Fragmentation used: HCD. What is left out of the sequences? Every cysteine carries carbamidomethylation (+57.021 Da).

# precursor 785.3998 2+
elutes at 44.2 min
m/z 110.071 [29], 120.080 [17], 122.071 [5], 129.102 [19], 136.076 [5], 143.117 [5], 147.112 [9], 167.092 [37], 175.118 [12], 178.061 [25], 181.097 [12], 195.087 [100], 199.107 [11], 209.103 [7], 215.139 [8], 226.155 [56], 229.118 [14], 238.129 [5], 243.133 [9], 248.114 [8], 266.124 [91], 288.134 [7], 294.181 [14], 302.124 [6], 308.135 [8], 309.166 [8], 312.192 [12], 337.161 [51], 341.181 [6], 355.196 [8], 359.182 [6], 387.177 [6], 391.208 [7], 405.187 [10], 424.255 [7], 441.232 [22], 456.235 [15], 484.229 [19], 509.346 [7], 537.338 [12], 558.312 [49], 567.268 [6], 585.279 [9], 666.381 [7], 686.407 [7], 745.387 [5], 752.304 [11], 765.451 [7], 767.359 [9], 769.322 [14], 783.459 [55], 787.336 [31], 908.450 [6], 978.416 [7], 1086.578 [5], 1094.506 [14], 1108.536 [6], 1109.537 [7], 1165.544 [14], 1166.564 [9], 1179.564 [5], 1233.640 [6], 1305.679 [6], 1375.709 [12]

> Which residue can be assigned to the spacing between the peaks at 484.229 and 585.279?
For a gap of 101.050, the match is threonine (T), with residue mass 101.048.

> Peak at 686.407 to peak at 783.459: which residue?
Peak-to-peak difference 97.052; matches proline (P), residue mass 97.053.

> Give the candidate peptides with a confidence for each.
GHAAFTSDPKPTIEV [0.99]

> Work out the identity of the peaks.
immonium H at 110.071, immonium F at 120.080, a2 at 167.092, internal PT-H2O at 181.097, b2 at 195.087, internal PT at 199.107, internal HA at 209.103, internal TI at 215.139, internal PK at 226.155, y2-H2O at 229.118, a3 at 238.129, internal IE at 243.133, b3-H2O at 248.114, b3 at 266.124, internal PTI-H2O at 294.181, a4 at 309.166, internal PTI at 312.192, b4 at 337.161, internal DPK at 341.181, internal PKPT at 424.255, y8-NH3²⁺ at 441.232, a5 at 456.235, b5 at 484.229, internal PKPTI at 537.338, y5 at 558.312, b6-H2O at 567.268, b6 at 585.279, internal PKPTIE at 666.381, y6 at 686.407, y7-H2O at 765.451, b8-H2O at 769.322, y7 at 783.459, b8 at 787.336, b11 at 1109.537, y11 at 1233.640, y13 at 1375.709

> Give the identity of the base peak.
The identity of the m/z 195.087 peak is b2: the first 2 residues (GH), charge 1+.

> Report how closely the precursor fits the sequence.
A theoretical m/z of 785.3990 puts the error at +1.0 ppm.

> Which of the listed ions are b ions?
b2, b3, b4, b5, b6, b8 and b11.